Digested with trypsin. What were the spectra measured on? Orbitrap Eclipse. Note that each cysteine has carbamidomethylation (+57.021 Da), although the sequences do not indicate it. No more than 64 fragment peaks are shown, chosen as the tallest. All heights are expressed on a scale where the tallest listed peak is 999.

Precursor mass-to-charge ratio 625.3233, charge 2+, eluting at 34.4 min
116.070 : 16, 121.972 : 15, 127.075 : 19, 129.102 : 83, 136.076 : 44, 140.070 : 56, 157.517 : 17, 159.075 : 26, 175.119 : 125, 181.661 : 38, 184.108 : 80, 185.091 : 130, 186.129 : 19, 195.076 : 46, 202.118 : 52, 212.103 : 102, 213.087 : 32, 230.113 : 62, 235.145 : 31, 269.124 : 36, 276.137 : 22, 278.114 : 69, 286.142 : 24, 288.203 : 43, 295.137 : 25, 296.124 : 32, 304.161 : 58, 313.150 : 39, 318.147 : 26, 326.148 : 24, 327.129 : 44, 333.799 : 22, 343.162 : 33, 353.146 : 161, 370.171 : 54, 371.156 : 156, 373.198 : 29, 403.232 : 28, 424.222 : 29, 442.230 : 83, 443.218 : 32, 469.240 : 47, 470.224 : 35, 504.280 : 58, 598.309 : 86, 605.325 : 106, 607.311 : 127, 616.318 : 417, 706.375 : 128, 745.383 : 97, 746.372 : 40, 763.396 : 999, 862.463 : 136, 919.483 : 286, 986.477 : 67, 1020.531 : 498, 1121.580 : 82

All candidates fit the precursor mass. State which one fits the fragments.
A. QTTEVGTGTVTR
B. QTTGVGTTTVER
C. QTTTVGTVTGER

Choice B, QTTGVGTTTVER.

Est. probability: 99%
Interpreted peaks: 159.08 is internal TG; 175.12 is y1; 202.12 is a2; 212.10 is b2-18; 213.09 is b2-17; 230.11 is b2; 304.16 is y2; 313.15 is b3-18; 370.17 is b4-18; 371.16 is b4-17; 373.20 is y7-18(2+); 403.23 is y3; 469.24 is b5-18; 470.22 is b5-17; 504.28 is y4; 605.33 is y5; 616.32 is p-18(2+); 706.38 is y6; 745.38 is y7-18; 746.37 is b8; 763.40 is y7; 862.46 is y8; 919.48 is y9; 1020.53 is y10; 1121.58 is y11